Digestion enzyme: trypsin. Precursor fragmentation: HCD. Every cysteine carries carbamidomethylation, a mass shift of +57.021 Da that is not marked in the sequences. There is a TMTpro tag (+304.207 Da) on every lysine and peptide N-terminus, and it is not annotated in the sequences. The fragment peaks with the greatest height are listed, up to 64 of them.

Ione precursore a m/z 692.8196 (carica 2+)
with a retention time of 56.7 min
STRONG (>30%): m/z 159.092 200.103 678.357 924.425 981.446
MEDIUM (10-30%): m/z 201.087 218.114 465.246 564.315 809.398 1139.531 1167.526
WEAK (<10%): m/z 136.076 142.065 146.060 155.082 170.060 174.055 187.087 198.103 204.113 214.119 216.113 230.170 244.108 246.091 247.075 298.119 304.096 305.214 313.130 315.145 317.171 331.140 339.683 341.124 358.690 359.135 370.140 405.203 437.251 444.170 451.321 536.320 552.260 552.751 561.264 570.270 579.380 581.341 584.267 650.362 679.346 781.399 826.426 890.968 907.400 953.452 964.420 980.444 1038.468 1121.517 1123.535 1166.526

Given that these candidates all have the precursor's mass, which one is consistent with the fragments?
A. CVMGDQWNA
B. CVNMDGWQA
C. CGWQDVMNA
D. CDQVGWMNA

B

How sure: 99%
Identified fragments:
159.092: immonium W
200.103: y2-H2O
201.087: y2-NH3
214.119: internal-VN
216.113: internal-GW-CO
218.114: y2
244.108: internal-GW
246.091: internal-NM
247.075: internal-MD
304.096: internal-MDG
305.214: tag ion
315.145: internal-WQ
359.135: internal-DGW
437.251: a1
465.246: b1
536.320: a2
564.315: b2
650.362: a3
678.357: b3
781.399: a4
809.398: b4
907.400: b5-NH3
924.425: b5
953.452: a6
964.420: b6-NH3
981.446: b6
1139.531: a7
1167.526: b7